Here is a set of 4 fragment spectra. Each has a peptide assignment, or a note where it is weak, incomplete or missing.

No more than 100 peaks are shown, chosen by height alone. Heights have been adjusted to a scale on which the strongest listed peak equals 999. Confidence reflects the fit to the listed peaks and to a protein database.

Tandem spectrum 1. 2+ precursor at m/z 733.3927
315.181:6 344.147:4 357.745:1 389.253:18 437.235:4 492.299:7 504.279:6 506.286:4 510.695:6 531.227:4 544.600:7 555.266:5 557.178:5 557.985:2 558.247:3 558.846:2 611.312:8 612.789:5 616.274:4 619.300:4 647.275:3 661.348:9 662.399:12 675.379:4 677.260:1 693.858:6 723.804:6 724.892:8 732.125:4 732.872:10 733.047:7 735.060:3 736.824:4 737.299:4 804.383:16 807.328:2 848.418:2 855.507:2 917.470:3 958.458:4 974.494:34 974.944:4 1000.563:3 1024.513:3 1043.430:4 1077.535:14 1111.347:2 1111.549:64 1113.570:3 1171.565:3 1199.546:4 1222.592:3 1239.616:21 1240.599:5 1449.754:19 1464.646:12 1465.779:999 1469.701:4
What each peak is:
389.253 y(2) +K(hib)R
504.279 y(3) +D
619.300 y(4) +D
804.383 y(6) +NA
917.470 y(7) +I
974.494 y(8) +G
1111.549 y(9) +H
1239.616 y(10) +Q
492.299 b(4)
662.399 b(6) +GI
1077.535 b(10)
1222.592 y(10)-NH3
611.312 y(10)-H2O(2+)
724.892 p-NH3(2+)
1465.779 p
Proposed peptide: LLQHGINADDK(hib)R
Confidence: about even

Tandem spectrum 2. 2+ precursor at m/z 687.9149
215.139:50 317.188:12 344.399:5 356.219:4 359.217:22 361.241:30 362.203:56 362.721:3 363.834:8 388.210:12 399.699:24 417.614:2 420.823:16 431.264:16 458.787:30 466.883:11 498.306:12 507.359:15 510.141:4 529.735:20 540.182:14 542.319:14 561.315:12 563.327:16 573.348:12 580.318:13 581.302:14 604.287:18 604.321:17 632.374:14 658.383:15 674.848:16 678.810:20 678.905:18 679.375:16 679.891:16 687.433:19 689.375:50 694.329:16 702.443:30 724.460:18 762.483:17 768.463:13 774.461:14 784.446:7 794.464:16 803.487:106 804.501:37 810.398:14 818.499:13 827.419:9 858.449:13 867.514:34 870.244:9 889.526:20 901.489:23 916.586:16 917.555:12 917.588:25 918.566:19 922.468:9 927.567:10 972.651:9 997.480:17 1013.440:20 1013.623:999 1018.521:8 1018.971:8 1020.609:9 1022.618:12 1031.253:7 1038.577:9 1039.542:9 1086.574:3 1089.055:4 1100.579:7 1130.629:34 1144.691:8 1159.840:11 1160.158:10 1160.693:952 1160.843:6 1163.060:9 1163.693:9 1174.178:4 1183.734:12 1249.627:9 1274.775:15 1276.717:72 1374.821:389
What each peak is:
361.241 y(2) +K(hib)K
702.443 y(5) +EVI
803.487 y(6) +T
916.586 y(7) +L
458.787 y(7)(2+)
1013.623 y(8) +P
1160.693 y(9) +F
215.139 b(2) +TL
362.203 b(3) +F
901.489 b(8)
498.306 y(8)-H2O(2+)
678.905 p-H2O(2+)
1374.821 p
Proposed peptide: TLFPLTEVIK(hib)K
Confidence: more likely than not
Alternative assignments: TLFPLTEVIKK(hib) (less likely)
Too few site-determining ions to place the modification firmly.

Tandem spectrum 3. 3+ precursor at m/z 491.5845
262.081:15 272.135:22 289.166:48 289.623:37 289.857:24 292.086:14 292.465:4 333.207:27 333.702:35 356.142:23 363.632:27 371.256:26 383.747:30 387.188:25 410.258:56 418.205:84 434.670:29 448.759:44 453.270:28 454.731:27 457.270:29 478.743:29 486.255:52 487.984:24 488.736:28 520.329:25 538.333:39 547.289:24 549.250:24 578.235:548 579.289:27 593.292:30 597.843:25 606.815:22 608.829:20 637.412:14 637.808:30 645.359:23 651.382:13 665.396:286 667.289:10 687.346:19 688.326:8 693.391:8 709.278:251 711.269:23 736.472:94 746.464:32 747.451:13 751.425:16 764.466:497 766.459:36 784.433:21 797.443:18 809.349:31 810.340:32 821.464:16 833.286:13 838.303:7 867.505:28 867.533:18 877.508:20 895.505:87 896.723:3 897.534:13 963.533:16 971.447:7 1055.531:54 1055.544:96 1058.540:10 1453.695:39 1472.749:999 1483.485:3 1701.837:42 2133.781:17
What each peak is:
289.166 y(3) +GGR
418.205 y(4) +E
578.235 y(5) +C(cam)
289.623 y(5)(2+)
709.278 y(6) +M
687.346 y(11)(2+)
665.396 b(5)
333.207 b(5)(2+)
764.466 b(6) +V
895.505 b(7) +M
1055.544 b(8) +C(cam)
272.135 y(3)-NH3
746.464 b(6)-H2O
747.451 b(6)-NH3
877.508 b(7)-H2O
736.472 a(6)
Proposed peptide: VTHIK(hib)VMC(cam)EGGR
Confidence: highly likely

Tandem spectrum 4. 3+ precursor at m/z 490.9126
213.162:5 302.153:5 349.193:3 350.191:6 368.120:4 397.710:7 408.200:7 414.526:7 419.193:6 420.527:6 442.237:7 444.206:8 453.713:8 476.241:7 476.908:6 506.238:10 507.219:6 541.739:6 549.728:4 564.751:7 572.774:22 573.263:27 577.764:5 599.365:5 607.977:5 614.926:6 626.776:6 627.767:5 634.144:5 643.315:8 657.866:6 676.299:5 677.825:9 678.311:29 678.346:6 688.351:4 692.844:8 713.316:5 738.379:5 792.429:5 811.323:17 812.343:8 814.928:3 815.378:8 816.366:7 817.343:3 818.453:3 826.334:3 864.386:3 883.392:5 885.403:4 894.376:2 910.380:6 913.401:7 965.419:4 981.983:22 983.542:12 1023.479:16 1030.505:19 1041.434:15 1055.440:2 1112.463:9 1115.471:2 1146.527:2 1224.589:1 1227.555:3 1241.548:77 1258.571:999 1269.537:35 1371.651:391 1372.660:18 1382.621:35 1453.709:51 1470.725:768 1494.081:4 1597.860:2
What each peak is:
349.193 y(3) +MAK
678.311 y(6) +DDV
815.378 y(7) +H
572.774 y(9)(2+) +DK(hib)
1258.571 y(10) +N
1371.651 y(11) +I
213.162 b(2) +VI
1023.479 b(8)
1241.548 y(10)-NH3
677.825 y(11)-NH3(2+)
1470.725 p
302.153 int VMA
368.120 int HDD
444.206 int NDK(hib)
1372.660 y(11) isotope
Proposed peptide: VINDK(hib)HDDVMAK
Confidence: about even

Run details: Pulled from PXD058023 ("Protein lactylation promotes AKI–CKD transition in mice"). Sampled organism(s): Mus musculus. The digesting enzyme was trypsin. MS/MS acquired on timsTOF Pro. Peaks come from MaxQuant's processed lists, in which most multiply charged fragments are given as 1+.